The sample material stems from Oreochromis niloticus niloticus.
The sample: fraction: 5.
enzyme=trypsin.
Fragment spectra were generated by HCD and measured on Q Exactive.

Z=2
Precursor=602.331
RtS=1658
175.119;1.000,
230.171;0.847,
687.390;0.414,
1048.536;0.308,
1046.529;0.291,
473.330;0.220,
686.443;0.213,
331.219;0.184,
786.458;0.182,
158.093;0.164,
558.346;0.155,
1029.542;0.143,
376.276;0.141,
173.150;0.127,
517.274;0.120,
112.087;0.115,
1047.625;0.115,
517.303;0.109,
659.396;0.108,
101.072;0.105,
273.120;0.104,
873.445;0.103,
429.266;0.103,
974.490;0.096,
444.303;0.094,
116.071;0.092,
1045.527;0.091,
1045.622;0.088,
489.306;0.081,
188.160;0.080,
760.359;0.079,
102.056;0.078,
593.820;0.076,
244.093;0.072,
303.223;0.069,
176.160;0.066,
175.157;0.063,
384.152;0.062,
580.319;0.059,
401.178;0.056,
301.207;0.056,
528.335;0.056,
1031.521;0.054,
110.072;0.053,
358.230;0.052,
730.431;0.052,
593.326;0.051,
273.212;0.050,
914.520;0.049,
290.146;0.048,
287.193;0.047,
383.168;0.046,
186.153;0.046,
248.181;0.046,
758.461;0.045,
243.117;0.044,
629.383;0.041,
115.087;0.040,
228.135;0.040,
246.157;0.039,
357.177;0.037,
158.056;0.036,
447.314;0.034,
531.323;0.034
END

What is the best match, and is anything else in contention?
[TMT6plex]-TLNEVQDR
Confidence in the match: 0.99

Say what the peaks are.
y1 (175.12) | y2 (290.15) | y4 (517.27) | y6 (760.36) | y7 (873.45) | b1 (331.22) | b2 (444.30) | b3 (558.35) | b4 (687.39) | b5 (786.46) | b6 (914.52) | b7 (1029.54) | y1-NH3 (158.09) | y2-NH3 (273.12) | y3-NH3 (401.18) | a1 (303.22) | a4 (659.40) | a5 (758.46) | precursor-H2O++ (593.33) | precursor-NH3++ (593.82) | internal LNE (357.18) | Q immonium (101.07) | E immonium (102.06) | R-NH3 immonium (112.09) | cleaved tag (230.17)
Apparently also in the isolation window: [TMT6plex]-AGAVTTPK[TMT6plex], charge 2, m/z 601.88; its peaks: b2 (358.23) | y1 (376.28) | b3 (429.27) | y2 (473.33) | b4 (528.34) | b5 (629.38) | b6 (730.43)